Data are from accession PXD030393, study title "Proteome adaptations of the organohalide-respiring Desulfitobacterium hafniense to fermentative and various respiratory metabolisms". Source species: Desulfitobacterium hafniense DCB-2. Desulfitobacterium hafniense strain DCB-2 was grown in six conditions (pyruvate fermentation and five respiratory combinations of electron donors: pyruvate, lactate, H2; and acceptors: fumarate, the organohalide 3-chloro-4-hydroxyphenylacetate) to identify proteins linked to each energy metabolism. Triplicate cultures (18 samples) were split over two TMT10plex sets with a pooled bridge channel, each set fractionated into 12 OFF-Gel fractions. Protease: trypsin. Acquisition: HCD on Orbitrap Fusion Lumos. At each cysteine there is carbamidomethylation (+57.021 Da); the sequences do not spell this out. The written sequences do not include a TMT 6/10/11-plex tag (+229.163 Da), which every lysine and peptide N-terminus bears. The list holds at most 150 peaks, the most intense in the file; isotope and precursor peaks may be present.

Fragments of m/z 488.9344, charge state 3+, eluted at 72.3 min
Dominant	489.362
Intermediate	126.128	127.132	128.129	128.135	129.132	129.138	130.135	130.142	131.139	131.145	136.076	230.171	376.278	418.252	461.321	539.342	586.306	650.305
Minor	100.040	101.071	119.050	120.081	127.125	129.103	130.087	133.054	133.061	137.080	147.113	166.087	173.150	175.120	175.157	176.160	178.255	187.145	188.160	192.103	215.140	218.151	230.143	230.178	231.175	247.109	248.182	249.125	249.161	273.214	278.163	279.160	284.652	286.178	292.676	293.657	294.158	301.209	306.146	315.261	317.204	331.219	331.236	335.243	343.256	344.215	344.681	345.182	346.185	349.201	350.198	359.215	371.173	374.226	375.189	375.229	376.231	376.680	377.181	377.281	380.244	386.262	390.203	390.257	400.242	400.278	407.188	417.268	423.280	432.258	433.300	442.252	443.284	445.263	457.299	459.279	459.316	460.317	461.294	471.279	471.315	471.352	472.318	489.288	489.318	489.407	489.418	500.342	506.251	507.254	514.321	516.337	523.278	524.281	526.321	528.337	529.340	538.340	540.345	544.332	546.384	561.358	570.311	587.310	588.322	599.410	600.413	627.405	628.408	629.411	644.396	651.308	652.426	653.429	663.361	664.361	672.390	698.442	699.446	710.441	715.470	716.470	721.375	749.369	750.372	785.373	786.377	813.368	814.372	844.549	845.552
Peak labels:
376.278 y1 +K
539.342 y2 +Y
652.426 y3 +L
359.215 b1 +E
650.305 b3 +M(+31.99)Q
813.368 b4 +Y
331.219 a1
785.373 a4
101.071 imm. Q
136.076 imm. Y
230.171 intact tag
126.128 tag reporter
127.125 tag reporter
127.132 tag reporter
128.129 tag reporter
128.135 tag reporter
129.132 tag reporter
129.138 tag reporter
130.135 tag reporter
130.142 tag reporter
131.139 tag reporter
131.145 tag reporter
137.080 imm. Y iso1
231.175 intact tag iso1
377.281 y1 iso1
540.345 y2 iso1
651.308 b3 iso1
653.429 y3 iso1
786.377 a4 iso1
814.372 b4 iso1
Best candidate: EM(+31.99)QYLYK
Reliability: strong, 90%
Mods: dioxidation on M2 | Formula: C61[13C]8H107N11[15N]2O19S | Theoretical neutral mass: 1463.7736 Da | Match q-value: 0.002 | Source protein: Elongation factor P (efp, B8FQ76) | Residues: 69-75 | Neutral mass: 1463.781 Da